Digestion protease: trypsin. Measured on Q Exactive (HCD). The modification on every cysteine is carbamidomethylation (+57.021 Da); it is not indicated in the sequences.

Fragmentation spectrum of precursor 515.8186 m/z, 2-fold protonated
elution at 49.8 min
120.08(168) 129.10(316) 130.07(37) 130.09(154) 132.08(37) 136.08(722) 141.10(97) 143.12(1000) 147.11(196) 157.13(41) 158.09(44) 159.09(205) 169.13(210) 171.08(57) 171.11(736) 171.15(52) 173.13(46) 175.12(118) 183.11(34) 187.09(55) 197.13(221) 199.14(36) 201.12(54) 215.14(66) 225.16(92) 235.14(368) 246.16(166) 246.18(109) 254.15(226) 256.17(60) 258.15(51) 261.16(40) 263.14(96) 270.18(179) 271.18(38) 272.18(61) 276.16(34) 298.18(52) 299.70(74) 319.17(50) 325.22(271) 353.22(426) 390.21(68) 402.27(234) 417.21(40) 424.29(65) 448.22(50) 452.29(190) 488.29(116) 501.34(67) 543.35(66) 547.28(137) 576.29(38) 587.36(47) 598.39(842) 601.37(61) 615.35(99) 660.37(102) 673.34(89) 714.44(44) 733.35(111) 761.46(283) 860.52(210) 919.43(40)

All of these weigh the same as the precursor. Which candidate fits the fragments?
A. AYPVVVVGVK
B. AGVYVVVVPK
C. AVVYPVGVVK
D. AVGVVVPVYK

AVVYPVGVVK, labeled C. A count of matched b and y ions gives 4 for A, 1 for B, 10 for C and 3 for D.

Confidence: 0.99
Peaks accounted for: 129.10 [y_1-H2O] | 130.09 [y_1-NH3] | 136.08 [imm(Y)] | 143.12 [a_2] | 147.11 [y_1] | 169.13 [internal PV-CO] | 171.11 [b_2] | 171.15 [internal VV-CO] | 197.13 [internal PV] | 199.14 [internal VV] | 235.14 [internal VY-CO] | 246.18 [y_2] | 254.15 [internal PVG] | 256.17 [internal VGV] | 263.14 [internal VY] | 270.18 [b_3] | 299.70 [y_6++] | 353.22 [internal PVGV] | 402.27 [y_4] | 417.21 [internal YPVG] | 452.29 [internal PVGVV] | 501.34 [y_5] | 598.39 [y_6] | 761.46 [y_7] | 860.52 [y_8]